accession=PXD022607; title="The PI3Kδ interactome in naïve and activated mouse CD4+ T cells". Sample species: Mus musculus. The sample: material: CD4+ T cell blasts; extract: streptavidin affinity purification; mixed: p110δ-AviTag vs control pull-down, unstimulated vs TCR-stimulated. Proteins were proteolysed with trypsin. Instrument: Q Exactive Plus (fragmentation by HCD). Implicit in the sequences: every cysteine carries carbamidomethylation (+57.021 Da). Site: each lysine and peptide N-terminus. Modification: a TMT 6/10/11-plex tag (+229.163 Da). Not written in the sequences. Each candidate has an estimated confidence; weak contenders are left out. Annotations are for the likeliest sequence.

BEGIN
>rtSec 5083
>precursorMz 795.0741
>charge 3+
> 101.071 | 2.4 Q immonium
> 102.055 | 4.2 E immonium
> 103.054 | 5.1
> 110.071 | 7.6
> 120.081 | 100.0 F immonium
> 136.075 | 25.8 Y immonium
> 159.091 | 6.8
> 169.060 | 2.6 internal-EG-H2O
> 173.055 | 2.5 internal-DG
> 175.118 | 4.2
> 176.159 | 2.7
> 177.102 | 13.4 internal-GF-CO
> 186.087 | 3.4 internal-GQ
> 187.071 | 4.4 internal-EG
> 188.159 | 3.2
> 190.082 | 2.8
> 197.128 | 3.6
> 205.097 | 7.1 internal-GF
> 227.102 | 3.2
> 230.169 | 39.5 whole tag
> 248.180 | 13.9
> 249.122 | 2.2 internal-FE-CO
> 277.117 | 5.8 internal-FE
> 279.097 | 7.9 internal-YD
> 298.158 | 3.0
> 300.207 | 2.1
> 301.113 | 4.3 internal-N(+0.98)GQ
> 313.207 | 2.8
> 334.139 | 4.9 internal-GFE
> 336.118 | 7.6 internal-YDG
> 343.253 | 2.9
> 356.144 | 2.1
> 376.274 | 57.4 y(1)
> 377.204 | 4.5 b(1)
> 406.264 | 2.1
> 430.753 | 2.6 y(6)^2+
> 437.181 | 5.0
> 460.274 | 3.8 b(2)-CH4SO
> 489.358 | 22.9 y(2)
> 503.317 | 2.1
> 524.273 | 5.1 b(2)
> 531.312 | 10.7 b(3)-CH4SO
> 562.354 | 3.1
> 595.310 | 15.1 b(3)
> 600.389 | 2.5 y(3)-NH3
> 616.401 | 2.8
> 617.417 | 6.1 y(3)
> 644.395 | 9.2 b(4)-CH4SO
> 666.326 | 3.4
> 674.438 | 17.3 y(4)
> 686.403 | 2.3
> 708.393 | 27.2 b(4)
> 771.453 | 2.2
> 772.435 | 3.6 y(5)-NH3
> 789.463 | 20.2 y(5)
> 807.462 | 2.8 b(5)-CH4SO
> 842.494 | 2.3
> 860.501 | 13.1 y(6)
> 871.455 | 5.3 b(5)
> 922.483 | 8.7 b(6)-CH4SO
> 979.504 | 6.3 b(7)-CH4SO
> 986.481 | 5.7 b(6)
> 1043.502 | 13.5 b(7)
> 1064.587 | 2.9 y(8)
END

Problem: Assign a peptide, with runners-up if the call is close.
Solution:
* M(+15.99)FAIYDGFEGFAN(+0.98)GQIK - 99%

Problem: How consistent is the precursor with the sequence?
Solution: Compared with the calculated m/z (795.0730), the error amounts to +1.4 ppm.

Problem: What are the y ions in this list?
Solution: y1, y2, y3, y4, y5, y6 and y8.

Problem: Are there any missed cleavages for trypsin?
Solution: Missed sites: 0.